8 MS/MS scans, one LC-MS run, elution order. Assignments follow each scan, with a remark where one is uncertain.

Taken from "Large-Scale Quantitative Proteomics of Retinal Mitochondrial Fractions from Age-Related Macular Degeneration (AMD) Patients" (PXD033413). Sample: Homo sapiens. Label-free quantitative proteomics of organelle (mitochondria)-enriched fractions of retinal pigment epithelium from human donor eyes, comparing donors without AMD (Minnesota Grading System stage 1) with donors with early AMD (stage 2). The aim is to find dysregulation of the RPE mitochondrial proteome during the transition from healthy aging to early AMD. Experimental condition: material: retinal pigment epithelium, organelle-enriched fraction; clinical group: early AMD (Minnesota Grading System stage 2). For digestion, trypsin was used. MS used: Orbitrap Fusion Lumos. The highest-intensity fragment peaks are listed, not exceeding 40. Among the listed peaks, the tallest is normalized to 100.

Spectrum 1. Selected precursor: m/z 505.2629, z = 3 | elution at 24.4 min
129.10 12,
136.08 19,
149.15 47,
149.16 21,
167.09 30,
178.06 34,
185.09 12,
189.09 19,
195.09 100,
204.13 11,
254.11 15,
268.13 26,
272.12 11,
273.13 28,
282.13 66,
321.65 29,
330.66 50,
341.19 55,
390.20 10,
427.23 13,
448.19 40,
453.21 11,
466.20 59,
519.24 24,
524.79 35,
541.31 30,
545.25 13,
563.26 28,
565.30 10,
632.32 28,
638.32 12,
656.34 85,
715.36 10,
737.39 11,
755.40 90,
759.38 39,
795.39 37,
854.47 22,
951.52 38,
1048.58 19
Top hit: GHPSSPPVVDTVHGK
Confidence in the match: 99%
Not ruled out: -
Mass error: -1.1 ppm
Explained intensity: 77%
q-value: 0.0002
From protein: Liver carboxylesterase 1 (CES1, P23141)
Location: 18-32
Annotated peaks:
195.09 b2+
755.40 y7+
656.34 y6+
282.13 b6++
466.20 b5+
341.19 y3+
330.66 b7++
448.19 b5-H2O+
759.38 b8+
951.52 y9+
524.79 y10++
167.09 a2+
541.31 y5+
321.65 b7-H2O++
273.13 b6-H2O++
563.26 b6+
854.47 y8+
1048.58 y10+
254.11 PSS-H2O internal
545.25 b6-H2O+
129.10 y1-H2O+
638.32 y6-H2O+
185.09 PS internal
453.21 DTVH internal
204.13 y2+
272.12 PSS internal
737.39 y7-H2O+
565.30 PSSPPV internal

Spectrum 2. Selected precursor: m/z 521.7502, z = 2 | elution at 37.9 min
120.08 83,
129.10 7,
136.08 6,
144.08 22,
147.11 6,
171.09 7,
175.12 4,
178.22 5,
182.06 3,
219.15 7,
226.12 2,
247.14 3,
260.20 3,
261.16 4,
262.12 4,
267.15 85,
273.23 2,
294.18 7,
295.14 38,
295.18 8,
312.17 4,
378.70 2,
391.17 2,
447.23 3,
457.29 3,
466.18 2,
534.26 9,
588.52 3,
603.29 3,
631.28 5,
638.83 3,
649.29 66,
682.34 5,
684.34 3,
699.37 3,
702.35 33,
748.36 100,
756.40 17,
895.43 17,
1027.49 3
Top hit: FFVS[Formyl]SSQGR
Confidence in the match: 90%
Not ruled out: -
Mass error: -2.0 ppm
Explained intensity: 71%
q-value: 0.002
From protein: Basigin (BSG, P35613)
Location: 274-282
Annotated peaks:
748.36 y7+
267.15 a2+
120.08 imm. F
649.29 y6+
295.14 b2+
895.43 y8+
534.26 y5+
219.15 FV-CO internal
631.28 y6-H2O+
175.12 y1+
247.14 FV internal
447.23 y4+

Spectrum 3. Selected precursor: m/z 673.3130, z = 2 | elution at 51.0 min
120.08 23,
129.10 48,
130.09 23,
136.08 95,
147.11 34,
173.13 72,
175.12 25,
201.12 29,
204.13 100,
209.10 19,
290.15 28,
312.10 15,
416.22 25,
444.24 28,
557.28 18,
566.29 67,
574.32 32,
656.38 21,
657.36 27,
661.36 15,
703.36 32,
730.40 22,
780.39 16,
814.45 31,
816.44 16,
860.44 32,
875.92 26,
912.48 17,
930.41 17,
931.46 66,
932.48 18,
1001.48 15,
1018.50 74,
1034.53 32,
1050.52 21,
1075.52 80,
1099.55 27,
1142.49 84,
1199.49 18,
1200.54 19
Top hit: C[Pyro-carbamidomethyl]APGYLREPDGK
Confidence in the match: 75%
Not ruled out: -
Annotated peaks:
204.13 y2+
136.08 imm. Y
1142.49 b10+
566.29 y10++
129.10 y1-H2O+
147.11 y1+
1034.53 y9+
814.45 y7+
416.22 y4+
130.09 y1-NH3+
557.28 y10-H2O++
930.41 b8+
312.10 b3+

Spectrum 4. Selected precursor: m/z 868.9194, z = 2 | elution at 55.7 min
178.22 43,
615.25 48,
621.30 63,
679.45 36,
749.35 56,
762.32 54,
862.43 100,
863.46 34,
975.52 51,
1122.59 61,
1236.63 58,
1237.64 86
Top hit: TFN[Deamidated]HNFILQGSSTNR
Confidence in the match: 85%
Not ruled out: -
Mass error: -2.0 ppm
Explained intensity: 84%
From protein: Rab effector MyRIP (MYRIP, Q8NFW9)
Location: 823-837
Annotated peaks:
862.43 y8+
1237.64 y11+ iso1
621.30 y6+
1122.59 y10+
1236.63 y11+
749.35 y7+
762.32 b6+
975.52 y9+
615.25 b5+

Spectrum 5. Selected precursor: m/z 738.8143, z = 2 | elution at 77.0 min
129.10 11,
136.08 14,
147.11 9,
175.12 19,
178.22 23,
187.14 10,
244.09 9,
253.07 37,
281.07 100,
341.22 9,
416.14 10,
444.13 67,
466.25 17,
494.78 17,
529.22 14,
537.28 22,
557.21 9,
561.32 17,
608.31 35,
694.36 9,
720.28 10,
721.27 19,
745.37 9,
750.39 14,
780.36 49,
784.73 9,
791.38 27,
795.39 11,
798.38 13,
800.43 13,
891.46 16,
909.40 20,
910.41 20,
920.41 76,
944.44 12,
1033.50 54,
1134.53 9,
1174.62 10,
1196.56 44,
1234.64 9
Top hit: C[Pyro-carbamidomethyl]HYIEDDC[Carbamidomethyl]LLR
Confidence in the match: 75%
Not ruled out: -
Annotated peaks:
281.07 b2+
920.41 y7+
444.13 b3+
1033.50 y8+
1196.56 y9+
253.07 a2+
791.38 y6+
175.12 y1+
561.32 y4+
529.22 a4+
136.08 imm. Y
416.14 a3+
557.21 b4+

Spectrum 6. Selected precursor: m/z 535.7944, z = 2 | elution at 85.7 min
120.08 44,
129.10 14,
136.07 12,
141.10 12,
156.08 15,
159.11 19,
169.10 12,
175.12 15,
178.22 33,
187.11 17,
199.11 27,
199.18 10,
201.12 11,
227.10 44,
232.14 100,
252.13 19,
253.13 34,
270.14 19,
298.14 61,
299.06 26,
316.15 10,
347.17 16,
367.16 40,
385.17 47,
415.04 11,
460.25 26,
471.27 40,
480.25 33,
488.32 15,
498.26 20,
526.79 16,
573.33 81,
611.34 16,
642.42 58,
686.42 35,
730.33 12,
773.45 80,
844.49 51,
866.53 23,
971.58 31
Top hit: TGEPLLTSPR
Confidence in the match: 50%
Not ruled out: -
Annotated peaks:
573.33 y5+
385.17 b4+
367.16 b4-H2O+
686.42 y6+
480.25 b5-H2O+
460.25 y4+
498.26 b5+
611.34 b6+
526.79 precursor-H2O++
175.12 y1+

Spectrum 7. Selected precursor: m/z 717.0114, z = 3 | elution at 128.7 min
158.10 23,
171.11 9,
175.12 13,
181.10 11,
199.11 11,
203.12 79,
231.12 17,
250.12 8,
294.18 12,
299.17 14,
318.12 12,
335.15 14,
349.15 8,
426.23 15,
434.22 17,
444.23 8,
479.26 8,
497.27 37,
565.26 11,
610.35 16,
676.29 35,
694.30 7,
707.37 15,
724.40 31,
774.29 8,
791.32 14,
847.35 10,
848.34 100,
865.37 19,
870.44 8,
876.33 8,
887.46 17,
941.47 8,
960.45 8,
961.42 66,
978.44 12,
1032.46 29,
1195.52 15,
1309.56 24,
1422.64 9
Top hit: none found

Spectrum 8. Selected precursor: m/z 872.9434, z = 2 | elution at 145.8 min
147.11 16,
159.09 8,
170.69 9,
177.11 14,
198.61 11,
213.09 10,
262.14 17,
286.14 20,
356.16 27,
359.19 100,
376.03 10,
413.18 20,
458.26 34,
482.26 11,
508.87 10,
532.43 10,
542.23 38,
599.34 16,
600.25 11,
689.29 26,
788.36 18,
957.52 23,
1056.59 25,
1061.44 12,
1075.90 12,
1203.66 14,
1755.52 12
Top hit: C[Pyro-carbamidomethyl]LVGEFVSDALLVPDK
Confidence in the match: 70%
Not ruled out: -
Annotated peaks:
359.19 y3+
542.23 b5+
458.26 y4+
356.16 b3+
689.29 b6+
1056.59 y10+
957.52 y9+
286.14 VGE internal
413.18 b4+
788.36 b7+
262.14 y2+
147.11 y1+
1203.66 y11+
1061.44 b10+
213.09 PD internal